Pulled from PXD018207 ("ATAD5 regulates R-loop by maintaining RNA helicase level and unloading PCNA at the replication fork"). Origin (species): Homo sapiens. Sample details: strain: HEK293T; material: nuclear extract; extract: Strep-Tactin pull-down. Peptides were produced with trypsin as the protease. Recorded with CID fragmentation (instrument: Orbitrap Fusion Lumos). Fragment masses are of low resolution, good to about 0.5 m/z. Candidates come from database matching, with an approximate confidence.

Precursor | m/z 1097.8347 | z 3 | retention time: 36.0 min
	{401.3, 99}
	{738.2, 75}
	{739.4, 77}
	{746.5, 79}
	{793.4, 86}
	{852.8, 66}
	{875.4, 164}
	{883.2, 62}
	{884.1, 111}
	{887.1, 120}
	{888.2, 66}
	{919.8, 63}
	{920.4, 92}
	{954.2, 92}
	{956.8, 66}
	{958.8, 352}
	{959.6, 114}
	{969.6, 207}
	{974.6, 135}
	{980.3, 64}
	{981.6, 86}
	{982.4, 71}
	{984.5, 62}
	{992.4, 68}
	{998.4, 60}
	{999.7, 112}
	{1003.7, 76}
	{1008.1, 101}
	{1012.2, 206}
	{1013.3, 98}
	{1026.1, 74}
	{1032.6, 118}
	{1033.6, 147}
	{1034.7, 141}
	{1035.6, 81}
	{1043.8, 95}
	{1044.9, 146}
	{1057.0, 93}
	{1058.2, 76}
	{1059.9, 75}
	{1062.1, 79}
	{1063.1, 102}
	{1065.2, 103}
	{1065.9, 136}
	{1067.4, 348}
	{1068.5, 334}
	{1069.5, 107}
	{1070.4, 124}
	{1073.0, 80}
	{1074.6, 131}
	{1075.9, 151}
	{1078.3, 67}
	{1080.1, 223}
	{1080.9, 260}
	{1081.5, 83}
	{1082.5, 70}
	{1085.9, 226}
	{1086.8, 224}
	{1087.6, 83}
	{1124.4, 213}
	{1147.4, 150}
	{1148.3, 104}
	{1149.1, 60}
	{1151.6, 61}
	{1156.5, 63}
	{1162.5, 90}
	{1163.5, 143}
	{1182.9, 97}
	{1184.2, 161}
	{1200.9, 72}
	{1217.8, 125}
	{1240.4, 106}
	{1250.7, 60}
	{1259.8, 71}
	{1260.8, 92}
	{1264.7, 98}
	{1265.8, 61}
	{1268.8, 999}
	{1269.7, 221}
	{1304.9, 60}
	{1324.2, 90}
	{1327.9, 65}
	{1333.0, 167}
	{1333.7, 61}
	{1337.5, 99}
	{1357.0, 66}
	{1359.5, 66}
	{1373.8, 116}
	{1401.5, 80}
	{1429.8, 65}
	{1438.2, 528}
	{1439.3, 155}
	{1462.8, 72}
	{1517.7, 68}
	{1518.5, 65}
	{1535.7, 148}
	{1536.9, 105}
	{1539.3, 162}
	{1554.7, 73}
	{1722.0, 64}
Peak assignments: 746.5 is y6; 875.4 is y7; 974.6 is y8; 1250.7 is y10; 1067.4 is y18²⁺; 1147.4 is y19²⁺; 1182.9 is y20²⁺; 1240.4 is y21²⁺; 1268.8 is y22²⁺; 1333.0 is y23²⁺; 1438.2 is y25²⁺; 958.8 is y25³⁺; 1517.7 is y26²⁺; 998.4 is b9; 739.4 is b6-NH3; 1085.9 is b19-H2O²⁺; 1264.7 is b22-H2O²⁺; 1337.5 is y11 or b12-NH3
Candidate: QEC[Carbamidomethyl]PLQGNAC[Carbamidomethyl]PVTAYQHSFQ[Deamidated]VENQELSR (0.80) / QEC[Carbamidomethyl]PLQGNAC[Carbamidomethyl]PVTAYQ[Deamidated]HSFQVENQELSR (0.15)
These differ only in where the modification sits.
Taxon: Homo sapiens